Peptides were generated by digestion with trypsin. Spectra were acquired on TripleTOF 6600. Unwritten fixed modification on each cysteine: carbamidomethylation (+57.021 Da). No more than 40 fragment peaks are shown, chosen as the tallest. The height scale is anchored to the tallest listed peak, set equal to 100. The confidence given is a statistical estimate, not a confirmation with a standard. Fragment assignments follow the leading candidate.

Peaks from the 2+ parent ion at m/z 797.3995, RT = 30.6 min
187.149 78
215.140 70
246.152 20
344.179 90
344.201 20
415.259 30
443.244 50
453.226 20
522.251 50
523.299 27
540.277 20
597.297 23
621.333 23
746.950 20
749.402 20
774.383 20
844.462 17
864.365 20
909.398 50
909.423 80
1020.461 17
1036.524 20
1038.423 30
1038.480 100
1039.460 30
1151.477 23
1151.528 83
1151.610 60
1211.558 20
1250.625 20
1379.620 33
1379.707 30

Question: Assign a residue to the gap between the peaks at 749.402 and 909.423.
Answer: For a gap of 160.021, the match is cysteine (C) with carbamidomethylation, with residue mass 160.031.

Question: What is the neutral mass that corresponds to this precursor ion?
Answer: 1592.784 Da, obtained as 2 × (m/z − 1.00728).

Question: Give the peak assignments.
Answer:
246.152  y2
522.251  y4
621.333  y5
749.402  y6
909.423  y7
1038.480  y8
1151.528  y9
1250.625  y10
1379.620  y11
215.140  b2
344.179  b3
443.244  b4
1020.461  y8-H2O
187.149  a2
415.259  a4

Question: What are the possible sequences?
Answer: TLEVLECQVFEAR [0.99]

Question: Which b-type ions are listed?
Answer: b2, b3 and b4.